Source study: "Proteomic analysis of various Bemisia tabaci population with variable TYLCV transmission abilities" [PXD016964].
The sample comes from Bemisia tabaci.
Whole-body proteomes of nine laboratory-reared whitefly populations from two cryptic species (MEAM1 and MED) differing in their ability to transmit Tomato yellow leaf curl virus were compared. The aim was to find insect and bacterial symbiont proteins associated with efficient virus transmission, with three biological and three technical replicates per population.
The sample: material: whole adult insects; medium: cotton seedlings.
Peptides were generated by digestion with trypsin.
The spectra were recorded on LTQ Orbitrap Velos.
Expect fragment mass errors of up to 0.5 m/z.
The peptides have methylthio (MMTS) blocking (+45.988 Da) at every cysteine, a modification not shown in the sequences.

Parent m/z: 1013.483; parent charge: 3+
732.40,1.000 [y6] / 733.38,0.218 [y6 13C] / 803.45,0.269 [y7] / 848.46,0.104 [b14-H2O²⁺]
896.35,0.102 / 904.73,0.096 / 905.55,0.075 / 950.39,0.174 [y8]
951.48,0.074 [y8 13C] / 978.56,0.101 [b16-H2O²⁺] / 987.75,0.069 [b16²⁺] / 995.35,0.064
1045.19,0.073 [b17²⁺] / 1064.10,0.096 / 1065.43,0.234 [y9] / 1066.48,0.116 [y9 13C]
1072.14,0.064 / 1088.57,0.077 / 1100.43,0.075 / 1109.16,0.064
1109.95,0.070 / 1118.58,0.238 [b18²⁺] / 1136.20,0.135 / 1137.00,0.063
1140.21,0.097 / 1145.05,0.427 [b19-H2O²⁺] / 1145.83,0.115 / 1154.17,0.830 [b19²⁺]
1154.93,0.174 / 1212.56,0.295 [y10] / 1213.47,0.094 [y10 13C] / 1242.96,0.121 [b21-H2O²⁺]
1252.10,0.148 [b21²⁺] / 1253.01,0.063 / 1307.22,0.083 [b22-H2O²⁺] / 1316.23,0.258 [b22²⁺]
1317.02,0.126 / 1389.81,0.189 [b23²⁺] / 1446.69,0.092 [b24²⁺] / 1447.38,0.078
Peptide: VFHYSSYPYTAFYSIFDFAPVQFNK (prob. 90%)
Molecular formula: C151H196N30O38
Calculated monoisotopic mass: 3037.4327 Da
Bond coverage: 9 of 24
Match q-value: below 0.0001
Order not shown by the fragments: V1-I15, P20-V21